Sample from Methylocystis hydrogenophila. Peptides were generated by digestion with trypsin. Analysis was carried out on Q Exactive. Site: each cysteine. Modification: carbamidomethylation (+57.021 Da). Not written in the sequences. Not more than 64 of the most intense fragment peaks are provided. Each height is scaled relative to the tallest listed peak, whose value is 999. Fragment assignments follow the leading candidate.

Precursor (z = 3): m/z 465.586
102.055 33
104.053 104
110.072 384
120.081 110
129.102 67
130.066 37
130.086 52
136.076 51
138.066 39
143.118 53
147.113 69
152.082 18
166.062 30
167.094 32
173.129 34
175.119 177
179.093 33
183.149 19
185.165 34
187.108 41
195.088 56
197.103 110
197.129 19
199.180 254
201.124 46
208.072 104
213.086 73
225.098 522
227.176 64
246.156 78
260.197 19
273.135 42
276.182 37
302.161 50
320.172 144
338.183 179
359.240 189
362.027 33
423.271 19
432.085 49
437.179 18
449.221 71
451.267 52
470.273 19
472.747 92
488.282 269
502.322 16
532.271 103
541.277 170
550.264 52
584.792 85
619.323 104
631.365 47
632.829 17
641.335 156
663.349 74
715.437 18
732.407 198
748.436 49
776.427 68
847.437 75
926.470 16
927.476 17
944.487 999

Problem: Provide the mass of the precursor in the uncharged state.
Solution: Multiplying (m/z − 1.00728) by 3 gives a neutral mass of 1393.736 Da.

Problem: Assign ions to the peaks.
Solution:
y1 +R: 175.119
y2 +A: 246.156
y3 +L: 359.240
y4 +E: 488.282
y5 +M: 619.323
y6 +L: 732.407
y7 +D: 847.437
y8 +P: 944.487
y8^2: 472.747
y9^2 +H: 541.277
y10^2 +S: 584.792
y11^2 +L: 641.335
b2 +IL: 227.176
b4 +SH: 451.267
b6 +PD: 663.349
b7 +L: 776.427
y4-18: 470.273
y8-18: 926.470
y9-18^2: 532.271
a2: 199.180
a4: 423.271
a7: 748.436
LS-28 internal: 173.129
SH-28 internal: 197.103
LS internal: 201.124
PD internal: 213.086
SH internal: 225.098
LSH-18 internal: 320.172
LSH internal: 338.183
SHPD internal: 437.179
Imm-E: 102.055
Imm-M: 104.053
Imm-H: 110.072
y8-18 13C: 927.476

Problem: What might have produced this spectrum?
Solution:
1. ILSHPDLMELAR 99%

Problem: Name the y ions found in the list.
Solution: y1, y2, y3, y4, y5, y6, y7, y8, y9, y10 and y11.

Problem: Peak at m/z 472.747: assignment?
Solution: Peak at m/z 472.747, assigned y8^2: the last 8 residues (PDLMELAR), charge 2+.